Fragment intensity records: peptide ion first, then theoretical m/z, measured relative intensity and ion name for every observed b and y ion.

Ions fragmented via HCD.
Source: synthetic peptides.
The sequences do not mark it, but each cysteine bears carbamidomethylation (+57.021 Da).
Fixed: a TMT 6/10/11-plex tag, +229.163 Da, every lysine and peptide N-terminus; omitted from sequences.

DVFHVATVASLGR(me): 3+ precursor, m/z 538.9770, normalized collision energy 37
(591.334,100) [b3] | (364.700,86) [b4(2+)] | (788.462,39) [y8] | (717.425,26) [y7] | (517.309,25) [y5] | (444.266,23) [b2]
(728.393,17) [b4] | (414.234,15) [b5(2+)] | (616.378,14) [y6] | (446.272,10) [y4] | (449.753,10) [b6(2+)] | (887.531,9) [y9]
(189.135,7) [y1] | (345.197,7) [b1] | (500.277,5) [b7(2+)] | (246.156,2) [y2] | (359.240,2) [y3]

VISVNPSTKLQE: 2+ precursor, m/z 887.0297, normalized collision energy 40
(329.239,100) [b1] | (529.355,65) [b3] | (442.323,51) [b2] | (742.466,43) [b5] | (1031.593,39) [y7] | (628.423,25) [b4]
(692.932,21) [b9(2+)] | (746.461,17) [y4] | (1145.636,12) [y8] | (847.509,10) [y5] | (813.503,8) [b11(2+)] | (749.474,7) [b10(2+)]
(1331.737,6) [y10] | (934.541,5) [y6] | (1027.599,5) [b8] | (926.551,3) [b7] | (1244.705,3) [y9] | (1444.821,3) [y11]
(148.060,1) [y1]

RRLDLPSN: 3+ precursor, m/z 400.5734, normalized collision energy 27
(385.745,100) [b4(2+)] | (534.330,40) [b7(2+)] | (133.061,32) [y1] | (442.287,26) [b5(2+)] | (430.230,9) [y4] | (317.146,7) [y3]
(490.814,6) [b6(2+)] | (220.093,3) [y2] | (271.690,2) [b2(2+)]

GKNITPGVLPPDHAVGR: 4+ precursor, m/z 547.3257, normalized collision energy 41
(486.816,100) [b5(2+)] | (563.853,97) [b7(2+)] | (539.305,75) [y5] | (379.750,55) [b3(2+)] | (436.292,54) [b4(2+)] | (751.385,34) [y7]
(175.119,26) [y1] | (402.246,26) [y4] | (848.437,19) [y8] | (654.332,15) [y6] | (270.156,14) [y5(2+)] | (331.209,14) [y3]
(758.492,14) [b3] | (972.624,12) [b5] | (376.196,11) [y7(2+)] | (613.387,11) [b8(2+)] | (871.577,9) [b4] | (232.140,7) [y2]
(424.722,7) [y8(2+)] | (535.342,6) [b6(2+)] | (322.728,5) [b2(2+)] | (1126.698,5) [b7] | (327.670,4) [y6(2+)] | (287.192,3) [b1]
(644.450,3) [b2] | (658.359,1) [y13(2+)] | (961.521,1) [y9]

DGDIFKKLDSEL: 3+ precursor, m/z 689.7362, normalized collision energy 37
(517.246,100) [b3] | (775.982,54) [y9(2+)] | (345.197,38) [b1] | (862.006,29) [y11(2+)] | (719.440,17) [y8(2+)] | (567.832,12) [b6(2+)]
(630.330,12) [b4] | (645.905,12) [y7(2+)] | (933.545,12) [y6] | (402.219,4) [b2] | (777.398,4) [b5]

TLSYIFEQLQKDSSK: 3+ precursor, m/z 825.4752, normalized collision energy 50
(531.334,100) [b3] | (331.218,80) [b1] | (694.397,70) [b4] | (444.302,53) [b2] | (807.481,37) [b5] | (550.340,30) [y3]
(376.276,18) [y1] | (665.367,14) [y4] | (463.308,11) [y2] | (954.550,11) [b6] | (1083.592,8) [b7] | (1211.651,3) [b8]
(1022.625,2) [y5] | (696.417,1) [y8(2+)]

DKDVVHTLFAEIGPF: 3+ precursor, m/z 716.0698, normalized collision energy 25
(263.139,100) [y2] | (857.482,100) [b11(2+)] | (942.535,99) [b13(2+)] | (914.024,61) [b12(2+)] | (320.160,58) [y3] | (792.961,25) [b10(2+)]
(757.443,21) [b9(2+)] | (683.908,16) [b8(2+)] | (433.245,12) [y4] | (627.366,6) [b7(2+)] | (576.843,5) [b6(2+)] | (166.086,4) [y1]
(562.287,3) [y5] | (633.324,2) [y6] | (1015.619,2) [b5]

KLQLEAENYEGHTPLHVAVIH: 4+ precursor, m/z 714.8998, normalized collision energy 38
(156.077,100) [y1] | (692.914,38) [b8(2+)] | (635.892,23) [b7(2+)] | (535.852,20) [b5(2+)] | (269.161,15) [y2] | (658.023,15) [b13(3+)]
(774.445,15) [b9(2+)] | (867.477,15) [b11(2+)] | (571.371,14) [b6(2+)] | (728.068,13) [b15(3+)] | (838.967,13) [b10(2+)] | (414.789,12) [b3(2+)]
(675.394,8) [y6] | (471.331,7) [b4(2+)] | (587.428,7) [b1] | (624.340,7) [b12(3+)] | (773.755,6) [b16(3+)] | (830.457,6) [b18(3+)]
(294.218,5) [b1(2+)] | (690.374,5) [b14(3+)] | (885.531,5) [y8] | (439.266,4) [y4] | (986.531,4) [b13(2+)] | (338.200,3) [y6(2+)]
(350.760,3) [b2(2+)] | (368.229,3) [y3] | (538.335,3) [y5] | (936.007,3) [b12(2+)] | (806.778,2) [b17(3+)] | (828.571,2) [b3]
(1070.697,2) [b5] | (1270.777,2) [b7] | (443.269,1) [y8(2+)] | (700.512,1) [b2] | (1384.820,1) [b8]